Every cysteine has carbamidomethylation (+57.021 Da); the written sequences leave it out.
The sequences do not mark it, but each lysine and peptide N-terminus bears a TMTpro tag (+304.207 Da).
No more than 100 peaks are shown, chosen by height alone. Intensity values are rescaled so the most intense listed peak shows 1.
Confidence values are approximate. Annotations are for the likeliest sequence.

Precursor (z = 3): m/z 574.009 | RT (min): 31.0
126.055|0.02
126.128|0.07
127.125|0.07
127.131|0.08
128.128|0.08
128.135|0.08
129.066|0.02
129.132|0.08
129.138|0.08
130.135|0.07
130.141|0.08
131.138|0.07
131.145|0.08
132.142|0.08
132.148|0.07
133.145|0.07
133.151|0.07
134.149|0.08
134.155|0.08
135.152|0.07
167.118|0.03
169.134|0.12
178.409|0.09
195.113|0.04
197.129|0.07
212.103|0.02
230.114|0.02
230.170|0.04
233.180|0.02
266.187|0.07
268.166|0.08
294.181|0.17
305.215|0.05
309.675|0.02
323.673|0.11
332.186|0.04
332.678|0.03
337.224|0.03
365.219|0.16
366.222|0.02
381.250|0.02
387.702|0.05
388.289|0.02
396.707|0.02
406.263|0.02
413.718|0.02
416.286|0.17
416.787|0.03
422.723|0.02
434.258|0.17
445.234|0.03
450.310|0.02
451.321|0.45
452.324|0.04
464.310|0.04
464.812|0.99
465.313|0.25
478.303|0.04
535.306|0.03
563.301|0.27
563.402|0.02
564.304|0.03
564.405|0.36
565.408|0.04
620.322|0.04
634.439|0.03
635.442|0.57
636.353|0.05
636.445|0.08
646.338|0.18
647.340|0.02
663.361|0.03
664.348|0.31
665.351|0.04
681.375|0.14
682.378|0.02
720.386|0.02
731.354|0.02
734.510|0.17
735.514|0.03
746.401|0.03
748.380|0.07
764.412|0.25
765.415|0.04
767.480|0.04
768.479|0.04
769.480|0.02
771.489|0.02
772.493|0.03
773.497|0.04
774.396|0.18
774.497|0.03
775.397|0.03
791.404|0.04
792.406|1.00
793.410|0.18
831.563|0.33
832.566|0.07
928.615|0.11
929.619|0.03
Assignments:
ion	m/z
y1	451.321
y2	564.405
y3	635.442
y4	734.510
y5	831.563
y5++	416.286
y6	928.615
y6++	464.812
b1	434.258
b2	563.301
b3	664.348
b4	792.406
b3-H2O	646.338
b4-H2O	774.396
a1	406.263
a2	535.306
a3	636.353
a4	764.412
internal PP-CO	167.118
internal PV-CO	169.134
internal PP	195.113
internal PV	197.129
internal TQ-H2O	212.103
internal TQ	230.114
internal PVA	268.166
internal PPV	294.181
internal PPVA	365.219
internal PVAL	381.250
internal PPVAL	478.303
intact tag	305.215
tag reporter	126.128
tag reporter	127.125
tag reporter	127.131
tag reporter	128.128
tag reporter	128.135
tag reporter	129.132
tag reporter	129.138
tag reporter	130.135
tag reporter	130.141
tag reporter	131.138
tag reporter	131.145
tag reporter	132.142
tag reporter	132.148
tag reporter	133.145
tag reporter	133.151
tag reporter	134.149
tag reporter	134.155
tag reporter	135.152
internal PPVA iso1	366.222
y5++ iso1	416.787
y1 iso1	452.324
y6++ iso1	465.313
b2 iso1	564.304
y2 iso1	565.408
y3 iso1	636.445
b3-H2O iso1	647.340
b3 iso1	665.351
y4 iso1	735.514
a4 iso1	765.415
b4-H2O iso1	775.397
b4 iso1	793.410
y5 iso1	832.566
y6 iso1	929.619
What it could be:
- EETQPPVALK 0.99
Molecular formula: C65[13C]14H132N14[15N]4O23 | Calculated mass: 1719.0064 Da | Matched intensity: 86% | Cleavages seen: 9 of 9 | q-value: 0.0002 | Measured neutral mass: 1719.005 Da | Order taken from the database: none

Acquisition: Material from Homo sapiens was analysed. HCT116 NP-40 lysates treated 30 min with 1 mM metabolite or water, heated 48-58 °C, soluble fraction pooled, SP3 trypsin/LysC digestion, TMTpro labelling, basic RP fractionation (12 fractions), nanoLC-MS/MS on Orbitrap Fusion Lumos, HCD MS2. Sample details: strain: HCT116; material: cell lysate; extract: soluble fraction after 48-58 °C heat gradient; multiplexed treatments: water control, O-acetyl-ADP-ribose, ADP-ribose, nicotinamide, NAD, AMP (1 mM each). Proteins were proteolysed with trypsin. Instrument: Orbitrap Fusion Lumos; fragmentation: HCD.